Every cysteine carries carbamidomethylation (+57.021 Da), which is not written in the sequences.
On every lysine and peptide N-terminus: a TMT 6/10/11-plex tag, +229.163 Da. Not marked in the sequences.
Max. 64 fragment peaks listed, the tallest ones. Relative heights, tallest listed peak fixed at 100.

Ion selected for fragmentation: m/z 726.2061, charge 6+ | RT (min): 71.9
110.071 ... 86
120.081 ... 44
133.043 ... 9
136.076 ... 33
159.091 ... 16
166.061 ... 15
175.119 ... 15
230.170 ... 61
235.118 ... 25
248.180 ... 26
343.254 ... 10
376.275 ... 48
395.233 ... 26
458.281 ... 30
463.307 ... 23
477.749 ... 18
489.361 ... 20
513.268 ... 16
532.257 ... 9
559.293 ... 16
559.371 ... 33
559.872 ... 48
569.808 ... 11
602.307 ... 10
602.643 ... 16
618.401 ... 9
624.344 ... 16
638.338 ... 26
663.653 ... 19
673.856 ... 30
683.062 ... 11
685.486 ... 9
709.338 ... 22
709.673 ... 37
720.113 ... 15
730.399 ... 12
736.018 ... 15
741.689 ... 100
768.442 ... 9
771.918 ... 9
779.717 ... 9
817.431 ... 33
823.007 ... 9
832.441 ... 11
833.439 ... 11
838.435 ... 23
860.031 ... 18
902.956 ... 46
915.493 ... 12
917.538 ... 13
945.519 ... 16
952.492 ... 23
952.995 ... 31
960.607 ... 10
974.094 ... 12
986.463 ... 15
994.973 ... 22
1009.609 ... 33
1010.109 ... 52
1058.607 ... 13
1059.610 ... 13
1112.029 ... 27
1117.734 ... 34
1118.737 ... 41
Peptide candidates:
* MEIVDHALHALTDEVIIPHSGWEREPNEDCKPR | 90%
Modified residues: only the fixed ones; Error: +1.1 ppm; Explained intensity: 52%; Bond coverage: 15 of 32; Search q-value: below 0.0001
Peak labels:
110.071 ... 86 [imm(H)]
120.081 ... 44 [?]
133.043 ... 9 [imm(C(cam))]
136.076 ... 33 [?]
159.091 ... 16 [imm(W)]
166.061 ... 15 [?]
175.119 ... 15 [y(1)]
230.170 ... 61 [cleaved tag]
235.118 ... 25 [int PH]
248.180 ... 26 [?]
343.254 ... 10 [?]
376.275 ... 48 [?]
395.233 ... 26 [y(4)²⁺]
458.281 ... 30 [?]
463.307 ... 23 [?]
477.749 ... 18 [b(6)²⁺]
489.361 ... 20 [?]
513.268 ... 16 [b(7)²⁺]
532.257 ... 9 [?]
559.293 ... 16 [b(13)³⁺]
559.371 ... 33 [?]
559.872 ... 48 [?]
569.808 ... 11 [b(8)²⁺]
602.307 ... 10 [b(14)³⁺]
602.643 ... 16 [b(14)³⁺+i]
618.401 ... 9 [?]
624.344 ... 16 [?]
638.338 ... 26 [b(9)²⁺]
663.653 ... 19 [y(14)³⁺]
673.856 ... 30 [b(10)²⁺]
683.062 ... 11 [?]
685.486 ... 9 [?]
709.338 ... 22 [y(15)³⁺]
709.673 ... 37 [y(15)³⁺+i]
720.113 ... 15 [?]
730.399 ... 12 [b(11)²⁺]
736.018 ... 15 [?]
741.689 ... 100 [y(16)³⁺]
768.442 ... 9 [?]
771.918 ... 9 [b(12)-H2O²⁺]
779.717 ... 9 [?]
817.431 ... 33 [b(5)]
823.007 ... 9 [?]
832.441 ... 11 [?]
833.439 ... 11 [?]
838.435 ... 23 [b(13)²⁺]
860.031 ... 18 [?]
902.956 ... 46 [b(14)²⁺]
915.493 ... 12 [?]
917.538 ... 13 [?]
945.519 ... 16 [?]
952.492 ... 23 [b(15)²⁺]
952.995 ... 31 [b(15)²⁺+i]
960.607 ... 10 [?]
974.094 ... 12 [?]
986.463 ... 15 [y(14)-NH3²⁺]
994.973 ... 22 [y(14)²⁺]
1009.609 ... 33 [?]
1010.109 ... 52 [?]
1058.607 ... 13 [?]
1059.610 ... 13 [?]
1112.029 ... 27 [y(16)²⁺]
1117.734 ... 34 [?]
1118.737 ... 41 [?]

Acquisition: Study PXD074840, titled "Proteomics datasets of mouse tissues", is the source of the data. Species: Mus musculus. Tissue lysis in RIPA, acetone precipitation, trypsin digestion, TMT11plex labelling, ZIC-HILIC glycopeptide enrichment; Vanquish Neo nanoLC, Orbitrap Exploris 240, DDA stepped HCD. Digestion was done with trypsin. Mass spectrometer: Orbitrap Exploris 240. Fragmentation method: HCD.